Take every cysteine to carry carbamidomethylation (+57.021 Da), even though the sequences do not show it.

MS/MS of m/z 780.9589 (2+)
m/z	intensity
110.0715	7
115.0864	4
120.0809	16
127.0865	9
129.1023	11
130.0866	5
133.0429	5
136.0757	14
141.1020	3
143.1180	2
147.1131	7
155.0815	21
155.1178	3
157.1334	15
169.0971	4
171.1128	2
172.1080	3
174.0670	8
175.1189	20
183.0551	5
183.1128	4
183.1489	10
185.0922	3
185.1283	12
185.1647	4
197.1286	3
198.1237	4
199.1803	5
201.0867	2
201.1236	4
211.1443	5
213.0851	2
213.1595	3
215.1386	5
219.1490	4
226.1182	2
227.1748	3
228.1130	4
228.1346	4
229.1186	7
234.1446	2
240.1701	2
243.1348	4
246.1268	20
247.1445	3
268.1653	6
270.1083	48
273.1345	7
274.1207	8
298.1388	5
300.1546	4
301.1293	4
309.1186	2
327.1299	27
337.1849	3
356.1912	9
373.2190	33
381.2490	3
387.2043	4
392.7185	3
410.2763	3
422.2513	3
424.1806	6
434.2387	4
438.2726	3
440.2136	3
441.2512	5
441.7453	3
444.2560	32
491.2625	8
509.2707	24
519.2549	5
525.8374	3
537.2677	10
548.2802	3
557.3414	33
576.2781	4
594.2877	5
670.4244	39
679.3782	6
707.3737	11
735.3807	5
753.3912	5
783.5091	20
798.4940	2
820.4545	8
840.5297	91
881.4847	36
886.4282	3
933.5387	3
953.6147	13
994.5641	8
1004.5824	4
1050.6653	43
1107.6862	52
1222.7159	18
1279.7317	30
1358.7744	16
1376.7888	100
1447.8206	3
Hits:
1. LAPGDGPIGLILAPTR	high, 99%
Mods: none; Chemical formula: C71H121N19O20; Calculated monoisotopic mass: 1559.9035 Da; Measured neutral mass: 1559.903 Da; Cleavage: one end was not made by the enzyme; Residues whose order the peaks leave open: P14-T15
Peak labels: 1376.7888 = y14+; 840.5297 = y8+; 1107.6862 = y11+; 270.1083 = int PGD; 1050.6653 = y10+; 670.4244 = y6+; 557.3414 = y5+; 373.2190 = y3+; 444.2560 = y4+; 1279.7317 = y13+; 327.1299 = int PGDG; 155.0815 = int PG; 175.1189 = y1+; 783.5091 = y7+; 1222.7159 = y12+; 1358.7744 = y14-H2O+; 157.1334 = a2+; 953.6147 = y9+; 185.1283 = b2+; 183.1489 = int PI-CO; 537.2677 = int PGDGPI; 127.0865 = int PG-CO; 356.1912 = y3-NH3+; 424.1806 = int PGDGP; 268.1653 = int GPI; 199.1803 = int LI-CO; 211.1443 = int PI; 1004.5824 = b11+; 169.0971 = int AP; 227.1748 = int LI; 141.1020 = int AP-CO; 525.8374 = y10++; 381.2490 = int PIGL; 1447.8206 = y15+; 226.1182 = int APG; 171.1128 = int IG; 143.1180 = int IG-CO

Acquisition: The study covers Spodoptera frugiperda and Trichoplusia ni. Sample conditions: strain: Sf21; material: cells; extract: tryptic peptides, high pH reversed-phase prefractionated; method: MaxQuant Andromeda peak list, HCD FTMS. Proteins were subjected to digestion with trypsin. The software merged each recognised isotope cluster into one peak at charge 1.